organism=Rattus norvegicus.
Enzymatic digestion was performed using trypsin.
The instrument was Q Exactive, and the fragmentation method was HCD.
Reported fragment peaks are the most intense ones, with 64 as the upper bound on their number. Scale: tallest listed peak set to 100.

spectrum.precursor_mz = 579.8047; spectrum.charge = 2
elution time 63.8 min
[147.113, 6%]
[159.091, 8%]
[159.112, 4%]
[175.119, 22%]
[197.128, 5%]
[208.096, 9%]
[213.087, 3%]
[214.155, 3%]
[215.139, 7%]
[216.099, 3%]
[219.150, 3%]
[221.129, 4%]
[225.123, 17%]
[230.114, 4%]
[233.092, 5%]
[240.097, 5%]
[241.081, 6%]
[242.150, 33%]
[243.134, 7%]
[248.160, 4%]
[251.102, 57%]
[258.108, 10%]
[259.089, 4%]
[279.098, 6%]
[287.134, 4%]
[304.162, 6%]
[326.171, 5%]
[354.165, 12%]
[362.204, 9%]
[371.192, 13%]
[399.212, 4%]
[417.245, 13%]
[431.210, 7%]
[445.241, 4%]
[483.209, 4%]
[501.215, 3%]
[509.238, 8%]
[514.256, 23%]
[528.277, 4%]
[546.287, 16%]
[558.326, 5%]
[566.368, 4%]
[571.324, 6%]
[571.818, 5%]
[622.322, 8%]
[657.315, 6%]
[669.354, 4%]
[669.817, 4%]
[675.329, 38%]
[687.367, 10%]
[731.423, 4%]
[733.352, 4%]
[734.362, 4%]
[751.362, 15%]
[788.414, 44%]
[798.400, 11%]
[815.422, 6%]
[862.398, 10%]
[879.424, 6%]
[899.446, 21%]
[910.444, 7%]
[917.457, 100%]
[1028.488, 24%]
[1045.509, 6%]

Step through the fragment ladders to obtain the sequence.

The neutral mass is 1157.595 Da for the 2+ precursor at m/z 579.8047.

y ladder from the C-terminus, baseline water + proton = 19.018:
y1 175.119: +156.101 = R
y2 304.162: +129.043 = E
y3 417.245: +113.083 = L/I
y4 546.287: +129.042 = E
y5 675.329: +129.042 = E
y6 788.414: +113.085 = L/I
y7 917.457: +129.043 = E
y8 1045.509: +128.052 = Q
Delta (MH+ - last y): 113.09 = L/I

Stepping through the b ions from the N-terminus, beginning from a proton (1.007):
b2 242.150: +241.143 = tentatively L/I + Q, order unknown
b3 371.192: +129.042 = E

Peptide: LQEIEELER | calculated mass: 1157.593 Da. The mass differences alone cannot distinguish L from I.

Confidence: very strong
Peaks accounted for:
y1 175.119
a2 214.155
internal-EI-CO 215.139
b2-NH3 225.123
internal-QE-CO 230.114
internal-QE-H2O 240.097
b2 242.150
internal-EI 243.134
internal-QE 258.108
y2-NH3 287.134
y2 304.162
b3-NH3 354.165
b3 371.192
y3 417.245
internal-EIEE 501.215
y8-H2O²⁺ 514.256
y4-H2O 528.277
y4 546.287
y5-H2O 657.315
y5 675.329
y6 788.414
y7-H2O 899.446
y7 917.457
y8-NH3 1028.488
y8 1045.509